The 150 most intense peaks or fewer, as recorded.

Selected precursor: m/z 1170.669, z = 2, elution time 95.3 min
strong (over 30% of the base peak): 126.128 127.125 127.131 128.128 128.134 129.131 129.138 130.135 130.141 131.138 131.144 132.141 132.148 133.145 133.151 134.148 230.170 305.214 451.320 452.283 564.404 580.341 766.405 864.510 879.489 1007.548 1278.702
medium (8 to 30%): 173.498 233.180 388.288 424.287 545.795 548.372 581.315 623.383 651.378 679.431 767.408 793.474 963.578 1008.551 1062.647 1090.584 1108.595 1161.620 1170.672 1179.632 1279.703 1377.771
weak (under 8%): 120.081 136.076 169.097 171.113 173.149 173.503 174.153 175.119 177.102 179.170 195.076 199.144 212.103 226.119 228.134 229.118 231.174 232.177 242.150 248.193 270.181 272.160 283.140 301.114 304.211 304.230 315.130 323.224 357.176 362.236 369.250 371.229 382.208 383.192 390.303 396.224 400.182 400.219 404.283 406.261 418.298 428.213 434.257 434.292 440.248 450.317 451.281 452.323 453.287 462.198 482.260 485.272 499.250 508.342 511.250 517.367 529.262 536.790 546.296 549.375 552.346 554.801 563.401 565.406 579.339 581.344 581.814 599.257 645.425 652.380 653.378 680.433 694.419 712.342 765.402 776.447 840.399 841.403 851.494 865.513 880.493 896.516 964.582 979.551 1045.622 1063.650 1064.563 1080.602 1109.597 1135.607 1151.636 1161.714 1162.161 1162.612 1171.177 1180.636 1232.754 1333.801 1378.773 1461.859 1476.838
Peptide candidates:
- (+304.21)-FQADLQTAVVVANDIK(+304.21)	0.99
Mods: a TMTpro tag on the N-terminus and a TMTpro tag on K16; Elemental formula: C93[13C]14H176N22[15N]4O31; Cleavages seen: 15 of 15; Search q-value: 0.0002; From protein: Sperm antigen with calponin homology and coiled-coil domains 1 (Specc1, A0A0G2K5D7); Position in protein: 724-739; Residues whose order the peaks leave open: none
Annotated peaks:
- 451.32: y1 +K(+304.21)
- 564.40: y2 +I
- 679.43: y3 +D
- 793.47: y4 +N
- 864.51: y5 +A
- 963.58: y6 +V
- 1062.65: y7 +V
- 1161.71: y8 +V
- 1232.75: y9 +A
- 1333.80: y10 +T
- 1461.86: y11 +Q
- 452.28: b1 +(+304.21)-F
- 580.34: b2 +Q
- 651.38: b3 +A
- 766.41: b4 +D
- 879.49: b5 +L
- 1007.55: b6 +Q
- 1108.60: b7 +T
- 1179.63: b8 +A
- 1278.70: b9 +V
- 1377.77: b10 +V
- 1476.84: b11 +V
- 434.29: y1-NH3
- 776.45: y4-NH3
- 1045.62: y7-NH3
- 1090.58: b7-H2O
- 1161.62: b8-H2O
- 424.29: a1
- 552.35: a2
- 623.38: a3
- 851.49: a5
- 979.55: a6
- 1080.60: a7
- 1151.64: a8
- 1162.16: prec-NH3²⁺
- 1170.67: prec²⁺
- 171.11: int. AV
- 199.14: int. VV
- 229.12: int. DL
- 242.15: int. LQ
- 270.18: int. AVV
- 272.16: int. TAV
- 301.11: int. AND
- 315.13: int. QAD
- 357.18: int. DLQ
- 369.25: int. AVVV
- 371.23: int. TAVV
- 400.18: int. VAND
- 400.22: int. QTAV
- 428.21: int. QADL
- 120.08: Imm-F
- 305.21: tag ion
- 126.13: reporter
- 127.13: reporter
- 127.13: reporter
- 128.13: reporter
- 128.13: reporter
- 129.13: reporter
- 129.14: reporter
- 130.14: reporter
- 130.14: reporter
- 131.14: reporter
- 131.14: reporter
- 132.14: reporter
- 132.15: reporter
- 133.15: reporter
- 133.15: reporter
- 134.15: reporter
- 452.32: y1 iso1
- 453.29: b1 iso1
- 565.41: y2 iso1
- 581.34: b2 iso1
- 652.38: b3 iso1
- 653.38: b3 iso2
- 680.43: y3 iso1
- 767.41: b4 iso1
- 865.51: y5 iso1
- 880.49: b5 iso1
- 964.58: y6 iso1
- 1008.55: b6 iso1
- 1063.65: y7 iso1
- 1109.60: b7 iso1
- 1171.18: prec²⁺ iso1
- 1180.64: b8 iso1
- 1279.70: b9 iso1
- 1378.77: b10 iso1

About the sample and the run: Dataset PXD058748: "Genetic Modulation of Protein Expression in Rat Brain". The sample derives from Rattus norvegicus. Conditions of this sample: material: whole brain. Proteolysis: trypsin. Tandem mass spectra were obtained on Orbitrap Fusion by means of HCD fragmentation.